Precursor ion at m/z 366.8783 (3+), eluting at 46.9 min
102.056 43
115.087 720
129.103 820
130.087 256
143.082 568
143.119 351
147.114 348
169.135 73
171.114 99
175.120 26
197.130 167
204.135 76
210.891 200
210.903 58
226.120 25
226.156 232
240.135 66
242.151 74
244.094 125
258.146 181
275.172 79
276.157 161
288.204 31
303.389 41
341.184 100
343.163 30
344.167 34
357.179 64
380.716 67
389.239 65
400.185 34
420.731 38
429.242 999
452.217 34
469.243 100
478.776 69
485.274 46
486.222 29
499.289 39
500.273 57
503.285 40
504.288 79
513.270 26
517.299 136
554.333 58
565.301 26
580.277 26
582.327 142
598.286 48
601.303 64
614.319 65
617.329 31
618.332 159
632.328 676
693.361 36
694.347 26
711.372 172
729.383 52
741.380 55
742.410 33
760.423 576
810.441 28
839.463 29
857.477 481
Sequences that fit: {"AAVPKDQIEK": 0.99}
Modified residues: none | Molecular formula: C48H83N13O16 | Specificity: one end was not made by the enzyme
Fragment assignments: 102.056 (Imm-E); 115.087 (a2); 129.103 (y1-H2O); 130.087 (y1-NH3); 143.082 (b2); 143.119 (internal AV-CO); 147.114 (y1); 169.135 (internal VP-CO); 171.114 (internal AV); 197.130 (internal VP); 226.156 (internal PK); 242.151 (b3); 244.094 (internal DQ); 258.146 (y2-H2O); 276.157 (y2); 341.184 (internal PKD); 357.179 (internal DQI); 380.716 (y6^2); 389.239 (y3); 420.731 (y7-NH3^2); 429.242 (y7^2); 469.243 (internal PKDQ); 478.776 (y8^2); 485.274 (internal KDQI); 486.222 (internal DQIE); 499.289 (y4-H2O); 500.273 (y4-NH3); 517.299 (y4); 554.333 (a6); 565.301 (b6-NH3); 582.327 (b6); 614.319 (y5-H2O); 632.328 (y5); 693.361 (b7-NH3); 711.372 (internal PKDQIE); 742.410 (y6-H2O); 760.423 (y6); 839.463 (y7-H2O); 857.477 (y7)

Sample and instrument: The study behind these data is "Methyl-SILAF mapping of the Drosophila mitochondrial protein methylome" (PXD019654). The sample under study is from Drosophila melanogaster. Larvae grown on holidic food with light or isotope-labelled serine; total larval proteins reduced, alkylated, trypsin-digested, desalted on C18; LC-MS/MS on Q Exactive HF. The digestion used trypsin. Fragmentation was done with HCD.